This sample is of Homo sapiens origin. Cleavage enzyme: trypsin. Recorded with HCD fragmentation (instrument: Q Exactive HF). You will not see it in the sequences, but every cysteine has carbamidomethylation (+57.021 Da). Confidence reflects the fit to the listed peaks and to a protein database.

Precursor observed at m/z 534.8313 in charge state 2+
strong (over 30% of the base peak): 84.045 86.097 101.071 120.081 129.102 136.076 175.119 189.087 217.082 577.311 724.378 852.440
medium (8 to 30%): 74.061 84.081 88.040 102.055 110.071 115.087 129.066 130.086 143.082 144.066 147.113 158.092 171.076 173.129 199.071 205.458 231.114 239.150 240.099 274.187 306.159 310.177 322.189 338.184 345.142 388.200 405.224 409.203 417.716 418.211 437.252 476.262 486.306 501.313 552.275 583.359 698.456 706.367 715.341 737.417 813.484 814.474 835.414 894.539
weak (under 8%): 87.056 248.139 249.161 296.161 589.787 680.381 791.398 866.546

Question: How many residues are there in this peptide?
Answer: Length: 9 residues.

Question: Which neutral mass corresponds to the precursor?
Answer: M = (m/z − 1.00728) × 2 = 1067.648 Da.

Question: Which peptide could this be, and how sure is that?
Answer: VRDIVPTLR
Estimated probability: 99%

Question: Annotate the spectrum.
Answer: 175.119 [y1 +R] | 486.306 [y4 +PTL] | 698.456 [y6 +IV] | 813.484 [y7 +D] | 583.359 [b5] | 894.539 [b8 +PTL] | 158.092 [y1-NH3] | 239.150 [b2-NH3] | 866.546 [a8] | 74.061 [immonium T] | 86.097 [immonium L/I] | 88.040 [immonium D]

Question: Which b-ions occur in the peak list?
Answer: b5 and b8.

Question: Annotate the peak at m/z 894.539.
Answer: Peak at m/z 894.539, assigned b8: the first 8 residues (VRDIVPTL), charge 1+.

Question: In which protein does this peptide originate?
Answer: 2-hydroxyacyl-CoA lyase 2 (ILVBL, A1L0T0), residues 182 to 190.